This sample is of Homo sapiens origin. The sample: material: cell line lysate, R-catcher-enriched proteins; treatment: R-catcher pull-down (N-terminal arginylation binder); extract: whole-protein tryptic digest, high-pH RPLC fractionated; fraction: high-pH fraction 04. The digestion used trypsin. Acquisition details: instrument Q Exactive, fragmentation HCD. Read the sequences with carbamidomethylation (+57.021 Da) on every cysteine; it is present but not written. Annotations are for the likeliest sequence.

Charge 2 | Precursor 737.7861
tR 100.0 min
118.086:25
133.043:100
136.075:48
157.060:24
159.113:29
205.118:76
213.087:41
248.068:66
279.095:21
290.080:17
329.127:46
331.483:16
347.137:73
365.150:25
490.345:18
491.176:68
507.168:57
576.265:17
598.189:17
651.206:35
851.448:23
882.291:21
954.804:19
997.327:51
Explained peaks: 118.086 = y1, 205.118 = y2, 365.150 = y3, 248.068 = b2, 347.137 = b3, 507.168 = b4, 997.327 = b8, 329.127 = b3-H2O, 133.043 = a1, 213.087 = int. PD, 279.095 = int. DY, 491.176 = int. PDYD, 136.075 = imm Y
Candidate: CSVCPDYDLCSV
Posterior probability: 0.99
Also possible: nothing close
Modified residues: only the fixed ones
Elemental formula: C59H91N15O23S3
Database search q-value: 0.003
Neutral mass: 1473.558 Da